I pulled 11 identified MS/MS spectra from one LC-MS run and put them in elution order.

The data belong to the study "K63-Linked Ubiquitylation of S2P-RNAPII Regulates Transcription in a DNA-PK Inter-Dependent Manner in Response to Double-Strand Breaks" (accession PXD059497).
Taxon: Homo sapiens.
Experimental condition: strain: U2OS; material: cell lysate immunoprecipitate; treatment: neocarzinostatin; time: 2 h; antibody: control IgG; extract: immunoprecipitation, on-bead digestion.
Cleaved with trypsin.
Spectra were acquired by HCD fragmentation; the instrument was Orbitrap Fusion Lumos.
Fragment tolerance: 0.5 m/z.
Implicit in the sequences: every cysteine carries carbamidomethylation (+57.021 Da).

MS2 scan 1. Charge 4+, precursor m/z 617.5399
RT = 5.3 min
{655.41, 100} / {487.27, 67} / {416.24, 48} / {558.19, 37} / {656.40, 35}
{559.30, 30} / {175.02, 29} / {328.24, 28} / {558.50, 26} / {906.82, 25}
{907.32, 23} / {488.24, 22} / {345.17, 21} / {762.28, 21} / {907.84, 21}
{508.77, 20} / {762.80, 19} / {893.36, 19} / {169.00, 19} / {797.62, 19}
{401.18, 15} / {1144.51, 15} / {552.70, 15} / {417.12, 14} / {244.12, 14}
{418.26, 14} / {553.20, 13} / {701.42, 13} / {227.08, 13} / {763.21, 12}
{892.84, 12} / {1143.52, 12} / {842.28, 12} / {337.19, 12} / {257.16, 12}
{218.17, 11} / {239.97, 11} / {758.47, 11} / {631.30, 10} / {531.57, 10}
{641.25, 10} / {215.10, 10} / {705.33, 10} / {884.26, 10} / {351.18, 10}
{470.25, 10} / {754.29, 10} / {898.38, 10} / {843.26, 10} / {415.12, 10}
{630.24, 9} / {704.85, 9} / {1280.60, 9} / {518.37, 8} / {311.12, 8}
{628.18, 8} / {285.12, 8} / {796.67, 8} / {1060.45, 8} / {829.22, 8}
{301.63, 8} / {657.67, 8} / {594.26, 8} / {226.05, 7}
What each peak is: 175.02 -> y1, 345.17 -> y3, 416.24 -> y4, 487.27 -> y5, 558.19 -> y6, 655.41 -> y7, 594.26 -> y11 2+, 244.12 -> b2, 630.24 -> b5, 701.42 -> b6, 351.18 -> b6 2+, 758.47 -> b7, 829.22 -> b8, 415.12 -> b8 2+, 1143.52 -> b11, 1280.60 -> b12, 641.25 -> b12 2+, 704.85 -> b13 2+, 762.28 -> b14 2+, 842.28 -> b15 2+, 906.82 -> b16 2+, 257.16 -> y2-NH3, 226.05 -> b2-H2O, 227.08 -> b2-NH3, 328.24 -> y7 2+ or y3-NH3, 470.25 -> y5-NH3 or b13 3+, 417.12 -> y4 isotope, 488.24 -> y5 isotope, 656.40 -> y7 isotope
Top candidate: SRKEEAGAGEQHQDCEPAAAAVR, probability 99%
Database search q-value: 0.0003; Protein: Ubinuclein-1 (UBN1, Q9NPG3)

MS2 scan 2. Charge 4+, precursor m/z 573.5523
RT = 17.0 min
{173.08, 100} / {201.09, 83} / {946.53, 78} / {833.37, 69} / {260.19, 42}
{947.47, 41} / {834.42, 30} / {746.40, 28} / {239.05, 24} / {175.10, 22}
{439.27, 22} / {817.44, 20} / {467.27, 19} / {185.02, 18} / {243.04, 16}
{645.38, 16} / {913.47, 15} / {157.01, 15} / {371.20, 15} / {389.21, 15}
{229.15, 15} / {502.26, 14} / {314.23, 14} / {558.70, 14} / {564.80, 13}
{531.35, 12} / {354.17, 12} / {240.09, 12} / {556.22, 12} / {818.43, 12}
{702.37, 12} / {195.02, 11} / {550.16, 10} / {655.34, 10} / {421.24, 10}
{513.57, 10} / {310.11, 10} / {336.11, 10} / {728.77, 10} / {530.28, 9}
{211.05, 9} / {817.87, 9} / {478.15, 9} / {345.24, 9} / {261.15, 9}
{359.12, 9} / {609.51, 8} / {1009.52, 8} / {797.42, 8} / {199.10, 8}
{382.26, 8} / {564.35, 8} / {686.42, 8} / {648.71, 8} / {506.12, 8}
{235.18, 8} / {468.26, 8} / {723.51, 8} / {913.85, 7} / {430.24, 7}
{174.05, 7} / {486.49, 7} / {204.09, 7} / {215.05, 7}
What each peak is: 260.19 -> y2, 389.21 -> y3, 502.26 -> y4, 702.37 -> y6, 817.44 -> y7, 913.47 -> y17 2+, 229.15 -> b2, 467.27 -> b4, 530.28 -> b10 2+, 354.17 -> b10 3+, 371.20 -> y3-H2O, 211.05 -> b2-H2O, 201.09 -> a2, 439.27 -> a4, 728.77 -> y13 2+ or b14-H2O 2+, 468.26 -> b4 isotope
Top candidate: IDTHPSPSHSSTVKDSLIELK, probability 99%
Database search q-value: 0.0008; Protein: THO complex subunit 2 (THOC2, Q8NI27)

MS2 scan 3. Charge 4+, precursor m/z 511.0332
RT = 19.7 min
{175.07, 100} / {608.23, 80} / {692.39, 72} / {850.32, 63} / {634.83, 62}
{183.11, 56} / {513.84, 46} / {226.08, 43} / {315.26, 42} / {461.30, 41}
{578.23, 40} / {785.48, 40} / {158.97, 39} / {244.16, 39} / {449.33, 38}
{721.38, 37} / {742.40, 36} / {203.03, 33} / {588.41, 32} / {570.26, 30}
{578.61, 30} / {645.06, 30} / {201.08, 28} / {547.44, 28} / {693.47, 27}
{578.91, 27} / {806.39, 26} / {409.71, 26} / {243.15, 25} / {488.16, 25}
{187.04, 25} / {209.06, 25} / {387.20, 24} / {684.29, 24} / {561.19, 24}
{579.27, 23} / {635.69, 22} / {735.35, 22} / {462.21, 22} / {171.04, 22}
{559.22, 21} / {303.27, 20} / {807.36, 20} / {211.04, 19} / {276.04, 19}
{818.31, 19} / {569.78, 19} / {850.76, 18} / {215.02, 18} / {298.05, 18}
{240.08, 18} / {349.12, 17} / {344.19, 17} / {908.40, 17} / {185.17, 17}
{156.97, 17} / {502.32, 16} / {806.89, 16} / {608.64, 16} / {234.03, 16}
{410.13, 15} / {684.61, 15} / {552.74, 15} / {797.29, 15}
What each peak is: 175.07 -> y1, 387.20 -> y3, 449.33 -> y7 2+, 513.84 -> y8 2+, 578.23 -> y9 2+, 634.83 -> y10 2+, 692.39 -> y11 2+, 742.40 -> y12 2+, 806.39 -> y13 2+, 559.22 -> b5
Top candidate: VKAMEVDIEERPKELVR, probability 99%
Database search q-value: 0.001; Protein: Nucleolar protein 16 (NOP16, Q9Y3C1)

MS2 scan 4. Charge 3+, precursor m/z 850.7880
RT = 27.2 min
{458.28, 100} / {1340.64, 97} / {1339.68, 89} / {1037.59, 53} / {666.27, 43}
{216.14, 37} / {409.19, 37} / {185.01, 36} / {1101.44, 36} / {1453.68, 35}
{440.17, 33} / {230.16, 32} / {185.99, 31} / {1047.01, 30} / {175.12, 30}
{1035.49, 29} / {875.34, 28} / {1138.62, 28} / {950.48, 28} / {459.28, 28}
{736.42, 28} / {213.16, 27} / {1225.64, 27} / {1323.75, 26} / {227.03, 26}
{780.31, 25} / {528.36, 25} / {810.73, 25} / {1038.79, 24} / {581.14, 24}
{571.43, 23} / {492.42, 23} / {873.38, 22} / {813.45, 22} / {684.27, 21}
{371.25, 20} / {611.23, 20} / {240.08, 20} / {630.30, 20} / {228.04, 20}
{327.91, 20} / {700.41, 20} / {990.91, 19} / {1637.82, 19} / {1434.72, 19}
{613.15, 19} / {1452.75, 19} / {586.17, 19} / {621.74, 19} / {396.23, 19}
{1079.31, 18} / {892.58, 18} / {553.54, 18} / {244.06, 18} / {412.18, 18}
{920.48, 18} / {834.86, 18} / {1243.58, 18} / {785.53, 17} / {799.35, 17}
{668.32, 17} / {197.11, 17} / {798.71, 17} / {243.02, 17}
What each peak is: 175.12 -> y1, 409.19 -> y3, 666.27 -> y5, 780.31 -> y6, 950.48 -> y8, 1037.59 -> y9, 1138.62 -> y10, 1225.64 -> y11, 613.15 -> y11 2+, 1339.68 -> y12, 1452.75 -> y13, 1637.82 -> y15, 990.91 -> y18 2+, 1047.01 -> y19 2+, 813.45 -> y22 3+, 458.28 -> b4, 571.43 -> b5, 785.53 -> b7, 1434.72 -> y13-H2O, 440.17 -> b4-H2O, 459.28 -> b4 isotope, 1038.79 -> y9 isotope
Top candidate: ISKEILTQGQINSTSGLNKESFR, probability 99%
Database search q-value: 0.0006; Protein: Lysine-specific demethylase 9 (RSBN1, Q5VWQ0)

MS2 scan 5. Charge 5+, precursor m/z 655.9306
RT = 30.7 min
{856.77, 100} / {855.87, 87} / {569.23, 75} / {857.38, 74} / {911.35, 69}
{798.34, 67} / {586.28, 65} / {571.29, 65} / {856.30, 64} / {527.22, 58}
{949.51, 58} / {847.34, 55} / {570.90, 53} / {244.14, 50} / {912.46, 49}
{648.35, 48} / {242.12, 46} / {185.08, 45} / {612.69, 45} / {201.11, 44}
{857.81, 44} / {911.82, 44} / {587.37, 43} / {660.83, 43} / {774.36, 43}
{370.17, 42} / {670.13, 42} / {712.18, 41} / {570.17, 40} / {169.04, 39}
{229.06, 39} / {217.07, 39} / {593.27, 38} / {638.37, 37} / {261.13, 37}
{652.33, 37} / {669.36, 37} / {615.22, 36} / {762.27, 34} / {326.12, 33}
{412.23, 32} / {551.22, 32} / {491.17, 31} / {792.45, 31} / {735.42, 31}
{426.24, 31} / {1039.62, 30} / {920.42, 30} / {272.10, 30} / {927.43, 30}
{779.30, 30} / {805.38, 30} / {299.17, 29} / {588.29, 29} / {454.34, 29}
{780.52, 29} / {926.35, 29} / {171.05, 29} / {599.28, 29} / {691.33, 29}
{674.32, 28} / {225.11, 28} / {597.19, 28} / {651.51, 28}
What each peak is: 261.13 -> y2, 491.17 -> y4, 779.30 -> y6, 949.51 -> y8, 855.87 -> y14 2+, 920.42 -> y15 2+, 242.12 -> b2, 586.28 -> b5, 798.34 -> b7, 911.35 -> b8, 1039.62 -> b9, 669.36 -> b12 2+, 225.11 -> b2-NH3, 454.34 -> b4-H2O, 652.33 -> precursor-H2O 5+
Top candidate: KLETNPDIKPSNVEPMEKEFGLCKTENK, probability 99%
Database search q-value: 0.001; Protein: Guanine nucleotide-binding protein-like 3 (GNL3, Q9BVP2)

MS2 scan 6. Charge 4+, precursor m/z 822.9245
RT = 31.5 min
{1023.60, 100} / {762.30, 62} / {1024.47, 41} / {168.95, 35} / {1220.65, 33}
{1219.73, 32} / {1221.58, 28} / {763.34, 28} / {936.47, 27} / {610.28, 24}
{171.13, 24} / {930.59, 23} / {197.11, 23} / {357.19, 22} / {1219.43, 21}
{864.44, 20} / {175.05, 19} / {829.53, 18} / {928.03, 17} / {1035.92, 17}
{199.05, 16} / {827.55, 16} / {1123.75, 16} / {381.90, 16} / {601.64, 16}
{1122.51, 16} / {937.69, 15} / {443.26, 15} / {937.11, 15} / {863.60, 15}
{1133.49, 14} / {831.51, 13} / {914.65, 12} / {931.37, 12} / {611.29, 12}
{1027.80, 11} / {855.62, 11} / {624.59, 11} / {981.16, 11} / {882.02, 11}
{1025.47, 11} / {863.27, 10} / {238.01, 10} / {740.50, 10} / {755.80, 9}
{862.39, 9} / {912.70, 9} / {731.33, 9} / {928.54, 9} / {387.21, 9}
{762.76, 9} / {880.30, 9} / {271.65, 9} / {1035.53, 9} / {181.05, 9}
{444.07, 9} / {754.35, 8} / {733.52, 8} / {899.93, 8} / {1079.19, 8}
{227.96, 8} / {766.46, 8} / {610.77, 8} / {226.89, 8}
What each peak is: 175.05 -> y1, 762.30 -> y6, 381.90 -> y6 2+, 863.60 -> y7, 1023.60 -> y8, 1122.51 -> y9, 1219.73 -> y10, 610.77 -> y10 2+, 443.26 -> b4, 829.53 -> b8, 930.59 -> b9, 1027.80 -> b10, 936.47 -> b18 2+, 1035.92 -> b20 2+, 1024.47 -> y8 isotope
Top candidate: KKVSGTLDTPEKTVDSQGPTPVCTPTFLER, probability 90%
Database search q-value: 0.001; Protein: MKI67 FHA domain-interacting nucleolar phosphoprotein (NIFK, Q9BYG3)

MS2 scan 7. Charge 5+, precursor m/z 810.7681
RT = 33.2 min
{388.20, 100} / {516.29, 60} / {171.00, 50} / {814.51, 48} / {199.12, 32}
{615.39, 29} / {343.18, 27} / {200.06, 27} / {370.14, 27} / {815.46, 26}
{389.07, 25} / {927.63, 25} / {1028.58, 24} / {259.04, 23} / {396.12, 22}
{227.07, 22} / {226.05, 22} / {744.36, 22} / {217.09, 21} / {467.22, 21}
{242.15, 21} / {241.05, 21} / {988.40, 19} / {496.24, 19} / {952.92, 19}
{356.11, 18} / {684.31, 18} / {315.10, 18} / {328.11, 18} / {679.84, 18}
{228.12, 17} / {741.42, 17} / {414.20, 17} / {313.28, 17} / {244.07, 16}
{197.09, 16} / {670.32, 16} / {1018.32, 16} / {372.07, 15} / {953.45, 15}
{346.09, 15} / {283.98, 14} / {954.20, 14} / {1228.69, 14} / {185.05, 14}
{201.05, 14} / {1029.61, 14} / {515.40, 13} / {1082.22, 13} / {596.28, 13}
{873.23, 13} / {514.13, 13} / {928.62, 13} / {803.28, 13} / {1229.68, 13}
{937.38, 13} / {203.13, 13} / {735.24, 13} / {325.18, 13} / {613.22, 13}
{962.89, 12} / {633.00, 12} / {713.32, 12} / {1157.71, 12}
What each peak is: 388.20 -> y4, 516.29 -> y5, 615.39 -> y6, 814.51 -> y8, 927.63 -> y9, 1028.58 -> y10, 1157.71 -> y11, 1228.69 -> y12, 952.92 -> y18 2+, 1082.22 -> y20 2+, 171.00 -> b2, 242.15 -> b3, 343.18 -> b4, 414.20 -> b5, 684.31 -> b8, 325.18 -> b4-H2O, 467.22 -> b6-H2O, 596.28 -> b7-NH3, 389.07 -> y4 isotope, 815.46 -> y8 isotope, 928.62 -> y9 isotope, 1029.61 -> y10 isotope, 1229.68 -> y12 isotope
Top candidate: AVATAAQAQTGPEEDSGSSEEESDSEEEAETLAQVKPSGK, probability 90%
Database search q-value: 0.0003; Protein: Treacle protein (TCOF1, Q13428)

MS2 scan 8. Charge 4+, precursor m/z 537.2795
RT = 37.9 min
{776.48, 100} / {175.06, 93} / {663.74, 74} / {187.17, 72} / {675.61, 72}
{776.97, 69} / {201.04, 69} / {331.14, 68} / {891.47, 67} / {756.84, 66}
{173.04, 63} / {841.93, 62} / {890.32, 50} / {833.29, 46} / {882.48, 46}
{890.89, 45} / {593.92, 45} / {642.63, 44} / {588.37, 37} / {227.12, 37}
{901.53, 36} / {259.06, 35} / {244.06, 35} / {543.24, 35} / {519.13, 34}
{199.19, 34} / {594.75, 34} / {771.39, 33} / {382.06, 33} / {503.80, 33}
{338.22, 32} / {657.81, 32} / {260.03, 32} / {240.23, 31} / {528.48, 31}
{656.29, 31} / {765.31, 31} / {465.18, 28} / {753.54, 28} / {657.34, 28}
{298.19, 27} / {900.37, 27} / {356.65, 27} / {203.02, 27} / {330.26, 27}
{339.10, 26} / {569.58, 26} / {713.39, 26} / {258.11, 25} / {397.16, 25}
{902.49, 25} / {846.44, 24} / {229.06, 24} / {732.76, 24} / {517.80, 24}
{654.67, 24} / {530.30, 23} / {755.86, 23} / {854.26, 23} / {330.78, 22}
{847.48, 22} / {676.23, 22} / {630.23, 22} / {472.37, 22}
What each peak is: 175.06 -> y1, 331.14 -> y2, 675.61 -> y10 2+, 732.76 -> y11 2+, 776.48 -> y12 2+, 841.93 -> y13 2+, 890.32 -> y14 2+
Top candidate: VPGLPMSDQYVKLEEERR, probability 99%
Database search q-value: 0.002; Protein: AP-3 complex subunit delta-1 (AP3D1, O14617)

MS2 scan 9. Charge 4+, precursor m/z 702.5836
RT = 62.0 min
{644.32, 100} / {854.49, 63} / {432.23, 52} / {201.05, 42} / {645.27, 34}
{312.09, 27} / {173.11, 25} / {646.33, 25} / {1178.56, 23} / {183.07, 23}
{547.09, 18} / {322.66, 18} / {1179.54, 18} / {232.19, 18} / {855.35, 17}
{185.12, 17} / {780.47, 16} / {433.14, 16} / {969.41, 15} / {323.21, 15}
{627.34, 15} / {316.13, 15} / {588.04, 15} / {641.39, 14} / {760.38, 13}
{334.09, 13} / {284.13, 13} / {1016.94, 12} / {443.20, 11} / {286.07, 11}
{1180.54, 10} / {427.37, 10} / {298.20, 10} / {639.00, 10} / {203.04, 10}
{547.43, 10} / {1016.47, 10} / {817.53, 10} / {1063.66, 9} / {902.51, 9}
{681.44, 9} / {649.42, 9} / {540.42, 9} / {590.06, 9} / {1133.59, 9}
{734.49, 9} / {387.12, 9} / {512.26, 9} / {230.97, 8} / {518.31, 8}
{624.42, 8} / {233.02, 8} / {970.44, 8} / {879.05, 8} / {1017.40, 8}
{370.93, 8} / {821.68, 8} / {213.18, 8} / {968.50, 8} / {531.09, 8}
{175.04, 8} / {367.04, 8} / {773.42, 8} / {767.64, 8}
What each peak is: 175.04 -> y1, 232.19 -> y2, 432.23 -> y4, 644.32 -> y6, 322.66 -> y6 2+, 854.49 -> y8, 969.41 -> y9, 760.38 -> y13 2+, 817.53 -> y14 2+, 902.51 -> y16 2+, 1016.47 -> y18 2+, 201.05 -> b2, 531.09 -> b10 2+, 183.07 -> b2-H2O, 312.09 -> b3-H2O, 443.20 -> b4-H2O, 173.11 -> a2, 433.14 -> y4 isotope, 645.27 -> y6 isotope, 970.44 -> y9 isotope
Top candidate: EAEMDSIPMGLNKHWVDPLPDAEGR, probability 99%
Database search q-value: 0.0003; Protein: ATP-dependent RNA helicase DHX8 (DHX8, Q14562)

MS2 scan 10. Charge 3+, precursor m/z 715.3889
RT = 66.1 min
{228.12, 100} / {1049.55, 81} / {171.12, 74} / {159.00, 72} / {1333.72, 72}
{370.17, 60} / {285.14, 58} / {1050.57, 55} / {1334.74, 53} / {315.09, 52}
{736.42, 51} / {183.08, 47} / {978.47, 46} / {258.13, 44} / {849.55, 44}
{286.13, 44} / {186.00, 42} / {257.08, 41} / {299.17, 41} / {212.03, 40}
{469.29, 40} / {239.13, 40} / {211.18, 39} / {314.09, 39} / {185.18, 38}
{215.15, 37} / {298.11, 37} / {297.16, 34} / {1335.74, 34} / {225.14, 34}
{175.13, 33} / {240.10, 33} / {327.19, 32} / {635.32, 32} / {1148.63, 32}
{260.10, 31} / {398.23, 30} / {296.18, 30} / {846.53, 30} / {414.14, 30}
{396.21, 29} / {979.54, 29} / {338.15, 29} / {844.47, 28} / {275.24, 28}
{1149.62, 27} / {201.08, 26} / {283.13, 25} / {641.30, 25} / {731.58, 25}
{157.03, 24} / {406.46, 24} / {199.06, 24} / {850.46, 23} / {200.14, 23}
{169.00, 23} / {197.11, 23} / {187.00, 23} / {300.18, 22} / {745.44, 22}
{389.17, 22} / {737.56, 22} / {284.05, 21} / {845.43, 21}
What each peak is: 275.24 -> y2, 635.32 -> y5, 736.42 -> y6, 849.55 -> y7, 978.47 -> y8, 1049.55 -> y9, 1148.63 -> y10, 1333.72 -> y12, 731.58 -> y13 2+, 171.12 -> b2, 228.12 -> b3, 285.14 -> b4, 398.23 -> b5, 389.17 -> y3-NH3, 159.00 -> Imm-W, 737.56 -> y6 isotope, 979.54 -> y8 isotope, 1050.57 -> y9 isotope, 1149.62 -> y10 isotope, 1334.74 -> y12 isotope
Top candidate: GLGGLVWQGQVAELTTQMKK, probability 99%
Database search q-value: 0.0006; Protein: Putative ribosome-binding factor A, mitochondrial (RBFA, Q8N0V3)

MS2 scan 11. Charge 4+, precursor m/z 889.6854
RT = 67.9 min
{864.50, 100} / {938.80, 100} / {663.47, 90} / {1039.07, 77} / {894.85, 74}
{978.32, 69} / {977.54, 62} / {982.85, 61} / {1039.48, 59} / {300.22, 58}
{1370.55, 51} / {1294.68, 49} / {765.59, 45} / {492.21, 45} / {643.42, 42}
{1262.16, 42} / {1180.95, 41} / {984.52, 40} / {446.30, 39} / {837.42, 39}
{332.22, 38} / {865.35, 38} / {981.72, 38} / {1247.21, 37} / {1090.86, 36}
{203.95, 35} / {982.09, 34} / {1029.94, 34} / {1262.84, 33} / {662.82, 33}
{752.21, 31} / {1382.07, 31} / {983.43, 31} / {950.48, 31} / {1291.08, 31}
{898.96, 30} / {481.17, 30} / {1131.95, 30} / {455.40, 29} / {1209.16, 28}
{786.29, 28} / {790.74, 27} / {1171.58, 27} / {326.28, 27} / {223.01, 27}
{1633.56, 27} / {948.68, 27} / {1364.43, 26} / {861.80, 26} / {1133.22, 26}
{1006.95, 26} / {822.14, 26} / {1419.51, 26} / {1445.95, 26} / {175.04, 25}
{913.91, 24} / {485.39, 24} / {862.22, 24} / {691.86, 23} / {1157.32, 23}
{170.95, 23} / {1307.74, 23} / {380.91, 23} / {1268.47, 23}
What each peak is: 175.04 -> y1, 983.43 -> y8, 938.80 -> y16 2+, 982.09 -> y17 2+, 1131.95 -> y20 2+, 1157.32 -> y31 3+, 765.59 -> b7, 864.50 -> b8, 977.54 -> b9, 1294.68 -> b12, 326.28 -> y3-NH3, 1307.74 -> y11-NH3, 223.01 -> a2, 865.35 -> b8 isotope
Top candidate: SYSRPSSVISDDSVLSSDSFDLLDLQENRPAR, probability 90%
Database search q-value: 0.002; Protein: NUAK family SNF1-like kinase 1 (NUAK1, O60285)